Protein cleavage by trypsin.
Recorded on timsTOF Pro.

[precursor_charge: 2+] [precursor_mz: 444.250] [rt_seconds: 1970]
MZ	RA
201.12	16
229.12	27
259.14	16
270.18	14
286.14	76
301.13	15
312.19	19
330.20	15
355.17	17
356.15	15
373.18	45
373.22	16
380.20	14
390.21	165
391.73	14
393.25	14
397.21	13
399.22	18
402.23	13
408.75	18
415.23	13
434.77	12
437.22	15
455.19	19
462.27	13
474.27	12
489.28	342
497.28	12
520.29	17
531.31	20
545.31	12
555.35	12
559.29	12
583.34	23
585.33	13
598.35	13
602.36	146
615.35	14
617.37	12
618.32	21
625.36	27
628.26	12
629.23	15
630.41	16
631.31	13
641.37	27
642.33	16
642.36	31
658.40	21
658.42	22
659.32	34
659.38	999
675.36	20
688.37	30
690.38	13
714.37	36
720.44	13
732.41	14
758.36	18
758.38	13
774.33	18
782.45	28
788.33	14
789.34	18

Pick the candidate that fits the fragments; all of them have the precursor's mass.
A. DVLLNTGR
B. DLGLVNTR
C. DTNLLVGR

It's B: DLGLVNTR. Matched b and y ions stand at 0 for A, 8 for B and 0 for C.

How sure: very strong
Assignments: 201.12: a2 | 229.12: b2 | 259.14: y2-NH3 | 270.18: internal GLV | 286.14: b3 | 330.20: y6++ | 373.18: y3-NH3 | 390.21: y3 | 399.22: b4 | 489.28: y4 | 585.33: y5-NH3 | 602.36: y5 | 641.37: y6-H2O | 642.36: y6-NH3 | 659.38: y6